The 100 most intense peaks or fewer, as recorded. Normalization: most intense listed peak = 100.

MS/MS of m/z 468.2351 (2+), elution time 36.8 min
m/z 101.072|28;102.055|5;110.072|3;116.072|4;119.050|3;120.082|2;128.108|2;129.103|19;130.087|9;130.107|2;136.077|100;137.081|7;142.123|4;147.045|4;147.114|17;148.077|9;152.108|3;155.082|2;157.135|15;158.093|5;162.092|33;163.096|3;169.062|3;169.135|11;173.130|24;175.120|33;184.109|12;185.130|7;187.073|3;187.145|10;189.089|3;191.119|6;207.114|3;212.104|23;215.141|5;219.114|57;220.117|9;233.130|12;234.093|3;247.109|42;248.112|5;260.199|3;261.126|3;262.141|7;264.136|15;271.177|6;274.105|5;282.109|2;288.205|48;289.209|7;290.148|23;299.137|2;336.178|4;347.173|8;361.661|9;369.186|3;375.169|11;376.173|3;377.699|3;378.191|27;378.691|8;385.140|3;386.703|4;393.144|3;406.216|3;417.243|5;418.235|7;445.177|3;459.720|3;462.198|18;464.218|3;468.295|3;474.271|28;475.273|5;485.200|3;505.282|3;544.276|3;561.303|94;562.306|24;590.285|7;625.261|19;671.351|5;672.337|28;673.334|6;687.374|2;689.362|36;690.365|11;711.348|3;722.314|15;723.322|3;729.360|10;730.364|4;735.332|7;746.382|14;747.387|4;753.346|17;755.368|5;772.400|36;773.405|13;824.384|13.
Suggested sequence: [+26.0157]-YGQSGEIR (65%) or anything else (35%)
Fragment annotation:
| m/z | ion |
|---|---|
| 175.120 | y1 |
| 288.205 | y2 |
| 474.271 | y4 |
| 561.303 | y5 |
| 689.362 | y6 |
| 746.382 | y7 |
| 247.109 | b2 |
| 375.169 | b3 |
| 462.198 | b4 |
| 158.093 | y1-NH3 |
| 271.177 | y2-NH3 |
| 544.276 | y5-NH3 |
| 671.351 | y6-H2O |
| 672.337 | y6-NH3 |
| 336.178 | y6-H2O^2 |
| 729.360 | y7-NH3 |
| 445.177 | b4-NH3 |
| 162.092 | a1 |
| 219.114 | a2 |
| 347.173 | a3 |
| 459.720 | p-NH3^2 |
| 169.062 | int GE-H2O |
| 187.073 | int GE |
| 274.105 | int SGE |
| 101.072 | imm. Q |
| 102.055 | imm. E |
| 136.077 | imm. Y |
| 137.081 | imm. Y+i |
| 163.096 | a1+i |
| 220.117 | a2+i |
| 248.112 | b2+i |
| 289.209 | y2+i |
| 376.173 | b3+i |
| 475.273 | y4+i |
| 562.306 | y5+i |
| 673.334 | y6-NH3+i |
| 690.365 | y6+i |
| 730.364 | y7-NH3+i |
| 747.387 | y7+i |

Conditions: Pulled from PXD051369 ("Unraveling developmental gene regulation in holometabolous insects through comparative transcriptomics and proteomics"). This one is from Bombyx mori. The sample: material: whole animal; time: egg, freshly laid (white); stage: egg. The protein sample was treated with trypsin for digestion. Measured on Orbitrap Exploris 480 (HCD).